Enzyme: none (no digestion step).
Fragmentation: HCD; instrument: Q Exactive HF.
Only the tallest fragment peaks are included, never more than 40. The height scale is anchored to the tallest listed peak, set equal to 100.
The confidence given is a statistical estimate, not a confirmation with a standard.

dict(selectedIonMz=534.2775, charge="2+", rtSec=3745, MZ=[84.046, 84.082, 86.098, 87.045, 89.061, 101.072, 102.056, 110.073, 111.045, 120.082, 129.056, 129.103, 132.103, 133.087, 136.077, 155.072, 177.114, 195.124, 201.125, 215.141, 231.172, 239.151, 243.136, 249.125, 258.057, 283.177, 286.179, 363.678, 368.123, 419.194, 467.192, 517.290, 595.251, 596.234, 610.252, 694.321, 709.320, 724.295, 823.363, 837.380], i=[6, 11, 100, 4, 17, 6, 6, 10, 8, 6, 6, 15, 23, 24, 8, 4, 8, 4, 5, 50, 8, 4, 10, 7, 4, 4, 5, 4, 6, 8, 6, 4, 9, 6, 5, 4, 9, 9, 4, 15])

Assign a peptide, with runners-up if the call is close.
IEDDHVQVL (confidence 0.99)

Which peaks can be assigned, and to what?
  84.046 Imm-E-H2O
  86.098 Imm-L/I
  101.072 Imm-Q
  102.056 Imm-E
  110.073 Imm-H
  132.103 y1
  215.141 a2
  231.172 y2
  243.136 b2
  368.123 internal DDH
  419.194 b7^2
  467.192 internal DDHV
  610.252 b5
  709.320 b6
  837.380 b7